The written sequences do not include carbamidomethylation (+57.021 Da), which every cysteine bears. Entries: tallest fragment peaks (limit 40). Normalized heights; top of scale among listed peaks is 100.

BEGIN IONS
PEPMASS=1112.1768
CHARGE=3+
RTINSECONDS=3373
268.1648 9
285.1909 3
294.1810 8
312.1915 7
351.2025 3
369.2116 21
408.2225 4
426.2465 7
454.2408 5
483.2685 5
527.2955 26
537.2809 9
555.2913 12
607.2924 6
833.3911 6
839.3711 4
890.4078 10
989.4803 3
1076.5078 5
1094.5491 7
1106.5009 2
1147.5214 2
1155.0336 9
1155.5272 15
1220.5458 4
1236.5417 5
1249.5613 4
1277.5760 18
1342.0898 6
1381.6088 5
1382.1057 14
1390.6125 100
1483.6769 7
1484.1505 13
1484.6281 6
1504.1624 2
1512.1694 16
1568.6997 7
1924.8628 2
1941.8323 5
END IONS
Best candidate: TPLGWPEGGMPNRPQGPYYCSVGPENNFGR
Reliability: 99%
Runners-up: nothing close
Modifications: only the fixed ones; Precursor error: +0.1 ppm; Intensity explained: 84%; Observed mass: 3333.509 Da
Peaks accounted for:
* 268.1648 = internal-PLG
* 294.1810 = b3-H2O
* 312.1915 = b3
* 351.2025 = b4-H2O
* 369.2116 = b4
* 454.2408 = internal-PLGW
* 527.2955 = a5
* 537.2809 = b5-H2O
* 555.2913 = b5
* 607.2924 = y5
* 833.3911 = y7
* 890.4078 = y8
* 989.4803 = y9
* 1076.5078 = y10
* 1106.5009 = y19²⁺
* 1155.0336 = y20²⁺
* 1155.5272 = y20²⁺ 13C
* 1220.5458 = y21²⁺
* 1236.5417 = y11
* 1277.5760 = y23²⁺
* 1342.0898 = y24²⁺
* 1381.6088 = y12-H2O
* 1382.1057 = y25-NH3²⁺
* 1390.6125 = y25²⁺
* 1512.1694 = y27²⁺
* 1568.6997 = y28²⁺
* 1941.8323 = y17

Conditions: The sample was prepared from Phaeodactylum tricornutum. Sample details: material: cells. Proteins were subjected to digestion with trypsin. The measurements were made on Q Exactive Plus.